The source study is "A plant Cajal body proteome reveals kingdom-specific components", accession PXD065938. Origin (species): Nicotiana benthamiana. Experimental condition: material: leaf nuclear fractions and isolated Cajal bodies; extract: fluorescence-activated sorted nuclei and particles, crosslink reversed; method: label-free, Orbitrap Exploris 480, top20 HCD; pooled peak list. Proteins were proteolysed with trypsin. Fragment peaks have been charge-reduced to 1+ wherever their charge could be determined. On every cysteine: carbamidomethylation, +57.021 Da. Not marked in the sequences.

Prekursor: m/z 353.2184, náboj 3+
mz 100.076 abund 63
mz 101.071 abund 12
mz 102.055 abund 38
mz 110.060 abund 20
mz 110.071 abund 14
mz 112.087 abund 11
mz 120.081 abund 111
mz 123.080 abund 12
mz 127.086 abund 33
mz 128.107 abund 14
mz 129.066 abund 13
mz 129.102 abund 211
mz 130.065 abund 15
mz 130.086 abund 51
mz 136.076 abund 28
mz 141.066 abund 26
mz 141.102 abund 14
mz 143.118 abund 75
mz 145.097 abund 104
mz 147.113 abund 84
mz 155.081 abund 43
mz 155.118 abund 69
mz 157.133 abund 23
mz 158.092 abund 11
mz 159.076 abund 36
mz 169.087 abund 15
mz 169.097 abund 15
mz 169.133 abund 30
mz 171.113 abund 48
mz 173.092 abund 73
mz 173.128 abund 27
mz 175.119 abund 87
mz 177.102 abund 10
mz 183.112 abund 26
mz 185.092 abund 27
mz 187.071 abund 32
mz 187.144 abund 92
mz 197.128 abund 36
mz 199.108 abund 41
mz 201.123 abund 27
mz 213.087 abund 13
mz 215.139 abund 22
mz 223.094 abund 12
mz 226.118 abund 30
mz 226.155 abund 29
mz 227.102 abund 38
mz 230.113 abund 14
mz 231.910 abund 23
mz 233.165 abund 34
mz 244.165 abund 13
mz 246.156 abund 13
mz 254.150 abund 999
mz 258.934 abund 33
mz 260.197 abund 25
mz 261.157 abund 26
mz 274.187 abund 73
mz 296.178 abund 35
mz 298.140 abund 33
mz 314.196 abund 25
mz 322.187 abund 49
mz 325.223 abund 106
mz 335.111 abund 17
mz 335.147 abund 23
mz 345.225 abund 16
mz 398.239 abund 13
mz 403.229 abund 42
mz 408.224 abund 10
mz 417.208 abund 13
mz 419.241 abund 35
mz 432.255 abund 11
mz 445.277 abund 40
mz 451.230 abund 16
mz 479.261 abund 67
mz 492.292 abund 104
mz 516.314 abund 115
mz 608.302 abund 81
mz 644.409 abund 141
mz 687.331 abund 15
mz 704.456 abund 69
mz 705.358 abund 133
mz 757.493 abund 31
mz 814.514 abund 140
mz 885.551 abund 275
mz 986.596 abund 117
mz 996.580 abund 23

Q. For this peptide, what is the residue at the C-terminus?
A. R (arginine).

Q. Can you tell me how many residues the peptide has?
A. Its length is 10 residues.

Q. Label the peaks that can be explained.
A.
175.119	y(1)
274.187	y(2)
403.229	y(3)
516.314	y(4)
644.409	y(5)
757.493	y(6)
814.514	y(7)
885.551	y(8)
986.596	y(9)
173.092	b(2)
158.092	y(1)-NH3
314.196	y(5)-NH3²⁺
155.081	b(2)-H2O
226.118	b(3)-H2O
145.097	a(2)
230.113	internal TAG
102.055	Imm-E
112.087	Imm-R-NH3

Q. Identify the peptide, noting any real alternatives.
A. ATAGLKLEVR (prob. 0.99)

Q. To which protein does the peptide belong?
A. Photosystem I reaction center subunit psaK, chloroplastic (LOC104235699, A0A1U7XDS8, Nicotiana sylvestris), residues 80 to 89; number of other genes with the same peptide: 5.

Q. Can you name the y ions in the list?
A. y1, y2, y3, y4, y5, y6, y7, y8 and y9.